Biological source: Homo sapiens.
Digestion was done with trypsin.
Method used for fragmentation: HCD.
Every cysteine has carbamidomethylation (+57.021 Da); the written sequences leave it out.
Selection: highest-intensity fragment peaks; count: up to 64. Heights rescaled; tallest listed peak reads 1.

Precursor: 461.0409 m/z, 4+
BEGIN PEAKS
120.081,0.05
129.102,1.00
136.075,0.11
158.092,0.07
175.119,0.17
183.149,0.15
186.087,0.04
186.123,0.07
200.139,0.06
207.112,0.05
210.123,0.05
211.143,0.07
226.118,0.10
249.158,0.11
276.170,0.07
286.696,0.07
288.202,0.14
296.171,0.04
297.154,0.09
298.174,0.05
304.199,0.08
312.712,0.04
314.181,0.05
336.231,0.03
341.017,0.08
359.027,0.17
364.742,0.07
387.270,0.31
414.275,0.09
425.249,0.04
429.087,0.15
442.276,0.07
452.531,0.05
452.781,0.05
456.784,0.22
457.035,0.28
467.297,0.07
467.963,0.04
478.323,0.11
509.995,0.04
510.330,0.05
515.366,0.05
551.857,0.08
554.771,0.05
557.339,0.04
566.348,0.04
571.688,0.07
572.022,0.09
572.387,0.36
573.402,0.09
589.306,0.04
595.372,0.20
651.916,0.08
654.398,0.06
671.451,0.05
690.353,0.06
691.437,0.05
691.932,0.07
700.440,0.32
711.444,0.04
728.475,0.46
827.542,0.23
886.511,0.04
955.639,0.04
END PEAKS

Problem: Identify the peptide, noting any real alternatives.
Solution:
- KNAKPLSFKVGVGKVIR (prob. 0.99)

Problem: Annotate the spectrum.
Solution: {"immonium F": 120.081, "y1-17": 158.092, "y1": 175.119, "int. PL-28": 183.149, "int. NA": 186.087, "int. GK": 186.123, "int. AK": 200.139, "int. PL": 211.143, "b2-17": 226.118, "int. FK": 276.170, "y5^2": 286.696, "y2": 288.202, "b3-17": 297.154, "int. PLS": 298.174, "b3": 314.181, "y6^2": 336.231, "y7^2": 364.742, "y3": 387.270, "y8^2": 414.275, "b4-17": 425.249, "b4": 442.276, "precursor-17^4": 456.784, "precursor-17^4 13C": 457.035, "y13^3": 467.297, "y9^2": 478.323, "y14^3": 509.995, "y14^3 13C": 510.330, "y4": 515.366, "y10^2": 551.857, "b10^2": 557.339, "y16^3": 571.688, "y16^3 13C": 572.022, "y5": 572.387, "y11^2": 595.372, "y12^2": 651.916, "y6": 671.451, "y13-18^2": 691.437, "y13-17^2": 691.932, "y13^2": 700.440, "y7-17": 711.444, "y7": 728.475, "y8": 827.542, "b8": 886.511, "y9": 955.639}

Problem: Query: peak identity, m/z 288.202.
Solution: The identity of the m/z 288.202 peak is y2: the last 2 residues (IR), charge 1+.

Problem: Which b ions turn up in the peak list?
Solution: b3, b4, b8 and b10.

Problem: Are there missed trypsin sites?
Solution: Missed cleavages: 3; C-terminal to K1, K9 and K14.

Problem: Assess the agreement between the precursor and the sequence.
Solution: The theoretical value, m/z 461.0425, yields a relative error of -3.6 ppm.